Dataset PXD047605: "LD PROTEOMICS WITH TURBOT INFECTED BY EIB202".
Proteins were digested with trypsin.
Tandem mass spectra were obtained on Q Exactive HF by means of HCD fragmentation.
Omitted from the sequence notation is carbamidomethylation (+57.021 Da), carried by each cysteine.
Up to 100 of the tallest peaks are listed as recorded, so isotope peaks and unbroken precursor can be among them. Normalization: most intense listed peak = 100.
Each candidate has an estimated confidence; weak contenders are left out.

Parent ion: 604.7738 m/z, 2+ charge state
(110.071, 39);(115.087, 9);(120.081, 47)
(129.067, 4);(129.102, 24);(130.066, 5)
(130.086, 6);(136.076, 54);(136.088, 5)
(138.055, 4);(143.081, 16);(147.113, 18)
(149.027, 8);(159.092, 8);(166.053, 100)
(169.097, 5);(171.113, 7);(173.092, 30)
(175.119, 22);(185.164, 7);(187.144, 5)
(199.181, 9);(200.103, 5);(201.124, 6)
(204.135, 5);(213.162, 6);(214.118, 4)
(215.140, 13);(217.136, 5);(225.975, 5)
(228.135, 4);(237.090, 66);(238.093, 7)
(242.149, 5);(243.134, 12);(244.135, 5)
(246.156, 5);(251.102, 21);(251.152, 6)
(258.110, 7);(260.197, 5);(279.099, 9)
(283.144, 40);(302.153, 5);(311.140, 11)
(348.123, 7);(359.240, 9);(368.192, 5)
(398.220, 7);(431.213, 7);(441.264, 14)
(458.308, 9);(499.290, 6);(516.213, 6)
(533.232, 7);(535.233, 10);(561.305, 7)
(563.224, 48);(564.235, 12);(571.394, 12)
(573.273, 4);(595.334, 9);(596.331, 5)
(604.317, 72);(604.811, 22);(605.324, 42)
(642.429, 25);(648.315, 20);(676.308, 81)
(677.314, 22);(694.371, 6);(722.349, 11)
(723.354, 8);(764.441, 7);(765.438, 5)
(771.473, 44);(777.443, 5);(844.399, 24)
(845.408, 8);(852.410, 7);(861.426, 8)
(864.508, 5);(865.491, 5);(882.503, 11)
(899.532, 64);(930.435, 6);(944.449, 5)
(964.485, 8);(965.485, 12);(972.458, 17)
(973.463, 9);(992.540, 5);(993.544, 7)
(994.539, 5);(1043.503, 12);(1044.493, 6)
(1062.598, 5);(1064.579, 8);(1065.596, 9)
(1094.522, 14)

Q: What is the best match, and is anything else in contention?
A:
* DYFHLPAQAM[Oxidation] (prob. 99%)

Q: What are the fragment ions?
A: [(166.053, "y1"), (237.090, "y2"), (533.232, "y5"), (279.099, "b2"), (563.224, "b4"), (676.308, "b5"), (844.399, "b7"), (972.458, "b8"), (1043.503, "b9"), (173.092, "y2-CH4SO"), (348.123, "y3-NH3"), (516.213, "y5-NH3"), (251.102, "a2"), (535.233, "a4"), (648.315, "a5"), (169.097, "int PA"), (200.103, "int AQ"), (251.152, "int HL"), (283.144, "int YF-CO"), (311.140, "int YF"), (368.192, "int PAQA"), (398.220, "int FHL"), (110.071, "imm. H"), (120.081, "imm. F"), (136.076, "imm. Y"), (238.093, "y2 isotope"), (677.314, "b5 isotope"), (845.408, "b7 isotope"), (973.463, "b8 isotope")]

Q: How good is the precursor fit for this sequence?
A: The calculated m/z is 604.7739, so the error is -0.1 ppm.

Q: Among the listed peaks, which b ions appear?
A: b2, b4, b5, b7, b8 and b9.